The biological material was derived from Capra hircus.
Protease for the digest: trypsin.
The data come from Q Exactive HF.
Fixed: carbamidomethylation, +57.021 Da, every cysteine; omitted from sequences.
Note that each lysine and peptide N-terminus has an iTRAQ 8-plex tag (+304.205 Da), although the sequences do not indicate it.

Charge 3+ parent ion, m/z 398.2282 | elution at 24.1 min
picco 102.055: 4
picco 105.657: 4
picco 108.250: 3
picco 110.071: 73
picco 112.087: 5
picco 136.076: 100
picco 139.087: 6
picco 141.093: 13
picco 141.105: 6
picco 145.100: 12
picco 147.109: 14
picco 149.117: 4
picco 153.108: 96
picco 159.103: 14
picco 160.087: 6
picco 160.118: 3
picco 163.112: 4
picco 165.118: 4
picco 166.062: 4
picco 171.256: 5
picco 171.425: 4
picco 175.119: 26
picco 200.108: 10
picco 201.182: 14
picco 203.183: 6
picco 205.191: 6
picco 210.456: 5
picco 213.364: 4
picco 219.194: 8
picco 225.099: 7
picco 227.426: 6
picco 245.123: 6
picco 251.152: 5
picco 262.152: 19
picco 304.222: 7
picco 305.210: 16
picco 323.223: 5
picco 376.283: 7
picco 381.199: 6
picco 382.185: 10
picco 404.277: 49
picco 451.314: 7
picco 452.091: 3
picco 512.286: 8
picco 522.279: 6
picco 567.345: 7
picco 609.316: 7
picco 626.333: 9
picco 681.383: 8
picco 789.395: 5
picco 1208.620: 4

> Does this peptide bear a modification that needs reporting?
No.

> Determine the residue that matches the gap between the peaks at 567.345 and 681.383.
The spacing comes out at 114.038. That corresponds to asparagine (N), residue mass 114.043.

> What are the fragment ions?
y1 175.12, y2 262.15, y3++ 200.11, y4 512.29, y5 626.33, y6 789.40, b1 404.28, b2 567.35, b3 681.38, y2-NH3 245.12, y3-H2O 381.20, y3-NH3 382.19, y5-NH3 609.32, a1 376.28, internal HS 225.10, imm H 110.07, imm R-NH3 112.09, imm Y 136.08, intact tag 305.21

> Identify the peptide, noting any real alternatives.
VYNIHSR, near certain, 99%

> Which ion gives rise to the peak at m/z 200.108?
The peak at m/z 200.108 comes from y3++, that is, the last 3 residues (HSR), charge 2+.